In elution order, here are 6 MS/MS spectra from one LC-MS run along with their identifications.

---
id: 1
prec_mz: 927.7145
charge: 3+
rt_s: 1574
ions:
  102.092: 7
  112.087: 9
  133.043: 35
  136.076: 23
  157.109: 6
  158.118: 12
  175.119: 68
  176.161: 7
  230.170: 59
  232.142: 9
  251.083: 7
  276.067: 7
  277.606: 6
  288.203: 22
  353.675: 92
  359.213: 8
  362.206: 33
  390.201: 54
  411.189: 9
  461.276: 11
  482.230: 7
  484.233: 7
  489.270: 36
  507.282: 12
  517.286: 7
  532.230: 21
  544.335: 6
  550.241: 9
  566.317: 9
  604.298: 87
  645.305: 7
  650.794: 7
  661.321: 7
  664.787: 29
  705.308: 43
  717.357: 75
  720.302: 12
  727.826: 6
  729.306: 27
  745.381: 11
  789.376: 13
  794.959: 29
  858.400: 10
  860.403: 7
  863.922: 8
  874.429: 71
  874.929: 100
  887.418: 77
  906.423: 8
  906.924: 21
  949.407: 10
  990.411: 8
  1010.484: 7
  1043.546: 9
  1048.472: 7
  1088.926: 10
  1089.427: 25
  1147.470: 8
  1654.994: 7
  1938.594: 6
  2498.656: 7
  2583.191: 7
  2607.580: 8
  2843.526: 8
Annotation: 175.119: y1 +R, 353.675: y5++, 411.189: y6++ +D, 664.787: y11++, 729.306: y12++ +E, 1088.926: y18++, 390.201: b1 +(+229.16)-C(+57.02), 489.270: b2 +V, 604.298: b3 +N(+0.98), 661.321: b4 +G, 789.376: b5 +Q, 949.407: b6 +C(+57.02), 1048.472: b7 +V, 157.109: y1-H2O, 990.411: y8-NH3, 720.302: y12-H2O++, 362.206: a1, 461.276: a2, 532.230: internal C(+57.02)SQR, 112.087: immonium R-NH3, 133.043: immonium C(cam), 136.076: immonium Y, 230.170: intact tag, 1089.427: y18++ isotope
Sequences that fit:
1. (+229.16)-C(+57.02)VN(+0.98)GQC(+57.02)VC(+57.02)DEGYTGEDC(+57.02)SQRR picked at isotope +1	85%
Modifications: a TMT 6/10/11-plex tag on the N-terminus, carbamidomethylation on C1, deamidation on N3, carbamidomethylation on C6, carbamidomethylation on C8 and carbamidomethylation on C17
Bond coverage: 12 of 20

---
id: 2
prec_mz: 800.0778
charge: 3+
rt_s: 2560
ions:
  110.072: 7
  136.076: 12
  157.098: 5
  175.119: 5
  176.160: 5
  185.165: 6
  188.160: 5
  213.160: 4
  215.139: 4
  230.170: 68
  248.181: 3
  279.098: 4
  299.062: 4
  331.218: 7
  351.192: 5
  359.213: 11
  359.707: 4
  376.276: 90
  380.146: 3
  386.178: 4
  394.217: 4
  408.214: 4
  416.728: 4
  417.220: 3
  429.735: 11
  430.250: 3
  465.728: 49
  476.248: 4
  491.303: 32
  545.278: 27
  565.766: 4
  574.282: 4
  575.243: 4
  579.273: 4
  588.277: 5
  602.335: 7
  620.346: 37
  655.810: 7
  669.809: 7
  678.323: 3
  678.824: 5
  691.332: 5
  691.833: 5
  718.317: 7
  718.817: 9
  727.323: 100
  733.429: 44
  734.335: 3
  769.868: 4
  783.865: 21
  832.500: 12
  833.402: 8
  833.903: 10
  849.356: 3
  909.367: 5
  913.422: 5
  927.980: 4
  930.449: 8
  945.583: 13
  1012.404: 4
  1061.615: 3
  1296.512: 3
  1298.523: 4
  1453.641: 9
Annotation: 376.276: y1 +K(+229.16), 491.303: y2 +N(+0.98), 620.346: y3 +E, 733.429: y4 +L, 832.500: y5 +V, 945.583: y6 +L, 359.213: b1 +(+229.16)-E, 430.250: b2 +A, 545.278: b3 +D, 351.192: b4++ +R, 408.214: b5++ +N, 930.449: b6 +D, 465.728: b6++, 588.277: b9++ +SGT, 669.809: b10++ +Y, 1453.641: b11 +D, 727.323: b11++, 783.865: b12++ +L, 833.402: b13++ +V, 602.335: y3-H2O, 913.422: b6-NH3, 579.273: b9-H2O++, 718.317: b11-H2O++, 718.817: b11-NH3++, 331.218: a1, 185.165: internal LV-CO, 213.160: internal LV, 279.098: internal YD, 380.146: internal TYD, 386.178: internal DRN, 136.076: immonium Y, 230.170: intact tag, 833.903: b13++ isotope
Sequences that fit:
1. (+229.16)-EADRNDSGTYDLVLEN(+0.98)K(+229.16)	99%
Modifications: a TMT 6/10/11-plex tag on the N-terminus, deamidation on N16 and a TMT 6/10/11-plex tag on K17
Bond coverage: 14 of 16

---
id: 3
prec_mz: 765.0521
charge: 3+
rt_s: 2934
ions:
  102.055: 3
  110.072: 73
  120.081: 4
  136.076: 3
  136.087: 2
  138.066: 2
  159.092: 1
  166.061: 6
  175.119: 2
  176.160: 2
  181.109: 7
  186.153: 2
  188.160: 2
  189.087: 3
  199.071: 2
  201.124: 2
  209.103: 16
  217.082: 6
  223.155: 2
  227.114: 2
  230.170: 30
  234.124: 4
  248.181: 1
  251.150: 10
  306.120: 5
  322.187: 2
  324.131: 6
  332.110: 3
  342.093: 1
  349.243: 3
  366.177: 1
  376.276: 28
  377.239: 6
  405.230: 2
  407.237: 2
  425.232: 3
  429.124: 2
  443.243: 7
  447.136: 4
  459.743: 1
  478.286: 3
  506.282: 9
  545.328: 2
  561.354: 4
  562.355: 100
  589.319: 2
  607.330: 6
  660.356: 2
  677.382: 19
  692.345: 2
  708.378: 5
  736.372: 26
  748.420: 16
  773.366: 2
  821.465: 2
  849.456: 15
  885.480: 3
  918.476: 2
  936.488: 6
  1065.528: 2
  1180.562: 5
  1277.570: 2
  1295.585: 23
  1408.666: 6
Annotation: 376.276: y1 +K(+229.16), 562.355: y2 +W, 677.382: y3 +N(+0.98), 748.420: y4 +A, 885.480: y5 +H, 443.243: y5++, 377.239: b1 +(+229.16)-F, 506.282: b2 +E, 607.330: b3 +T, 736.372: b4 +E, 849.456: b5 +I, 936.488: b6 +S, 1065.528: b7 +E, 1180.562: b8 +D, 1295.585: b9 +D, 1408.666: b10 +I, 773.366: b11++ +H, 545.328: y2-NH3, 660.356: y3-NH3, 589.319: b3-H2O, 918.476: b6-H2O, 1277.570: b9-H2O, 349.243: a1, 478.286: a2, 708.378: a4, 821.465: a5, 181.109: internal HA-CO, 189.087: internal SE-CO, 199.071: internal SE-H2O, 201.124: internal IS, 209.103: internal HA, 217.082: internal SE, 223.155: internal IH-CO, 251.150: internal IH, 322.187: internal IHA, 324.131: internal HAN(+0.98), 332.110: internal SED, 366.177: internal DIH, 447.136: internal SEDD, 102.055: immonium E, 110.072: immonium H, 120.081: immonium F, 159.092: immonium W, 230.170: intact tag
Sequences that fit:
1. (+229.16)-FETEISEDDIHAN(+0.98)WK(+229.16)	99%
Modifications: a TMT 6/10/11-plex tag on the N-terminus, deamidation on N13 and a TMT 6/10/11-plex tag on K15
Bond coverage: 14 of 14

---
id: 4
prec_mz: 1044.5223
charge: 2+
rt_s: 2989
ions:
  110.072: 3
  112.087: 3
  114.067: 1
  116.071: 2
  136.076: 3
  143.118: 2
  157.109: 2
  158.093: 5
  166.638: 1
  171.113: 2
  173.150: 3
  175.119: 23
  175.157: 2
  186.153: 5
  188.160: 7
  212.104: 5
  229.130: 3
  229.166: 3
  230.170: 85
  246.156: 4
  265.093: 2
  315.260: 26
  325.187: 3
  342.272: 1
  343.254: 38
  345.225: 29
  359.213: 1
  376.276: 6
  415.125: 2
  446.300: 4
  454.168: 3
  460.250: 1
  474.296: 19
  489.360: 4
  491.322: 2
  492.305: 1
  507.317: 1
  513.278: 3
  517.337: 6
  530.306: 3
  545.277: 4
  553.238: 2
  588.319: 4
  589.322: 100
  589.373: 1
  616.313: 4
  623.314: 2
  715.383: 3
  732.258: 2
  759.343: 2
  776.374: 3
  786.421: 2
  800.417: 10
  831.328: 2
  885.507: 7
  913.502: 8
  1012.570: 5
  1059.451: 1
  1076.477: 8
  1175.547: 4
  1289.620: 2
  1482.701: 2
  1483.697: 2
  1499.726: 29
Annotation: 175.119: y1 +R, 246.156: y2 +A, 345.225: y3 +V, 460.250: y4 +D, 623.314: y5 +Y, 776.374: y6 +H(+15.99), 1076.477: y9 +GNE, 1175.547: y10 +V, 1499.726: y13 +PNI, 343.254: b1 +(+229.16)-I, 474.296: b2 +M, 589.322: b3 +D, 800.417: b5 +PN, 913.502: b6 +I, 1012.570: b7 +V, 157.109: y1-H2O, 158.093: y1-NH3, 229.130: y2-NH3, 759.343: y6-NH3, 1059.451: y9-NH3, 1482.701: y13-NH3, 315.260: a1, 446.300: a2, 885.507: a6, 143.118: internal VA-CO, 171.113: internal VA, 212.104: internal PN, 325.187: internal PNI, 454.168: internal GNEH(+15.99), 110.072: immonium H, 112.087: immonium R-NH3, 136.076: immonium Y, 230.170: intact tag, 1483.697: y13-NH3 isotope
Sequences that fit:
1. (+229.16)-IMDPNIVGNEH(+15.99)YDVAR	90%
Modifications: a TMT 6/10/11-plex tag on the N-terminus and oxidation on H11
Bond coverage: 12 of 15

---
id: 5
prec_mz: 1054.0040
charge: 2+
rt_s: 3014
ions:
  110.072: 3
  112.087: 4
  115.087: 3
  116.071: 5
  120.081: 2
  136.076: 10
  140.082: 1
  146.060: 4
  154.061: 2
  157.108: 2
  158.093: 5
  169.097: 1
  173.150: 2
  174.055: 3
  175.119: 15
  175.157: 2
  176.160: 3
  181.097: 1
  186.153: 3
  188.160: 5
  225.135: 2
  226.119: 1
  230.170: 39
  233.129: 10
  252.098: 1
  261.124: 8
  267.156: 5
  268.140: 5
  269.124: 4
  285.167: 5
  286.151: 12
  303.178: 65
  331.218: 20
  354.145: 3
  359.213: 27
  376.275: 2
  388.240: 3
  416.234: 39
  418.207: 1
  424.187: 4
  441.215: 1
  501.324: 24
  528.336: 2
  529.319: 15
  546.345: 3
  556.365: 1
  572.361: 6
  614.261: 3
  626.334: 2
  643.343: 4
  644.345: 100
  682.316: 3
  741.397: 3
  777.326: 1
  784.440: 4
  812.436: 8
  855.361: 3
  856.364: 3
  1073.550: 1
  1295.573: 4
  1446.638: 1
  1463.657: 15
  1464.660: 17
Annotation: 175.119: y1 +R, 303.178: y2 +Q, 418.207: y3 +D, 682.316: y5 +YT, 1295.573: y9, 1463.657: y11 +PA, 359.213: b1 +(+229.16)-E, 416.234: b2 +G, 529.319: b3 +I, 644.345: b4 +D, 741.397: b5 +P, 812.436: b6 +A, 157.108: y1-H2O, 158.093: y1-NH3, 285.167: y2-H2O, 286.151: y2-NH3, 855.361: y6-NH3, 1446.638: y11-NH3, 626.334: b4-H2O, 331.218: a1, 388.240: a2, 501.324: a3, 784.440: a6, 169.097: internal PA, 233.129: internal PY-CO, 261.124: internal PY, 354.145: internal YW(+3.99), 424.187: internal PYY, 614.261: internal PYYW(+3.99), 777.326: internal PYYW(+3.99)Y, 112.087: immonium R-NH3, 136.076: immonium Y, 230.170: intact tag, 856.364: y6-NH3 isotope, 1464.660: y11 isotope
Sequences that fit:
1. (+229.16)-EGIDPAPYYW(+3.99)YTDQR	90%
Modifications: a TMT 6/10/11-plex tag on the N-terminus and oxidation to kynurenine on W10
Bond coverage: 10 of 14

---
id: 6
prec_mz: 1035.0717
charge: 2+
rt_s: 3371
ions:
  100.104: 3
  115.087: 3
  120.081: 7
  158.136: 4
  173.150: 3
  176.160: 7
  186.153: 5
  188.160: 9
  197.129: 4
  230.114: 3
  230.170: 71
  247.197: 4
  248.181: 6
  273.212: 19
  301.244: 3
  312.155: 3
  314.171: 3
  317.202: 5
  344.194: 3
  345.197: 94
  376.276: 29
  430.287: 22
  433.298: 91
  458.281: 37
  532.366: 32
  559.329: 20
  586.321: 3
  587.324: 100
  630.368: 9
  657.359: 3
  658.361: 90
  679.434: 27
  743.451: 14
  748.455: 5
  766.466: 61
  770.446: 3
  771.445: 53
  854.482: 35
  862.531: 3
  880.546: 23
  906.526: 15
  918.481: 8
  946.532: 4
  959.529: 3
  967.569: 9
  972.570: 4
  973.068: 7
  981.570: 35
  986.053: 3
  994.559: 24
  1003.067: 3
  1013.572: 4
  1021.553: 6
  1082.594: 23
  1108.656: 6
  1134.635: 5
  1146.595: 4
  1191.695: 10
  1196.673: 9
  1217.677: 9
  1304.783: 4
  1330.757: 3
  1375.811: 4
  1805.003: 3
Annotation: 376.276: y1 +K(+229.16), 433.298: y2 +G, 532.366: y3 +V, 679.434: y4 +F, 766.466: y5 +S, 345.197: b1 +(+229.16)-D, 458.281: b2 +L, 587.324: b3 +E, 658.361: b4 +A, 771.445: b5 +L, 918.481: b6 +M(+15.99), 1146.595: b8 +LD, 748.455: y5-H2O, 854.482: b6-CH4SO, 967.569: b7-CH4SO, 1082.594: b8-CH4SO, 317.202: a1, 430.287: a2, 559.329: a3, 630.368: a4, 743.451: a5, 314.171: internal LEA, 120.081: immonium F, 230.170: intact tag
Sequences that fit:
1. (+229.16)-DLEALM(+15.99)LDRSFVGK(+229.16) picked at isotope +1	90%
Modifications: a TMT 6/10/11-plex tag on the N-terminus, oxidation on M6 and a TMT 6/10/11-plex tag on K14
Bond coverage: 12 of 13

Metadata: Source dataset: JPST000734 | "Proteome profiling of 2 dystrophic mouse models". Taxonomy: Mus musculus. Conditions of this sample: strain: C57BL/6 background; material: tibialis anterior muscle; health: mixed: healthy and Duchenne muscular dystrophy models; multiplexed genotypes: wild type, mdx, mdx52 (3 mice each); fraction: IEF fraction 11. The protein sample was treated with trypsin for digestion. The fragmentation method was HCD, and the measurements were made on Q Exactive.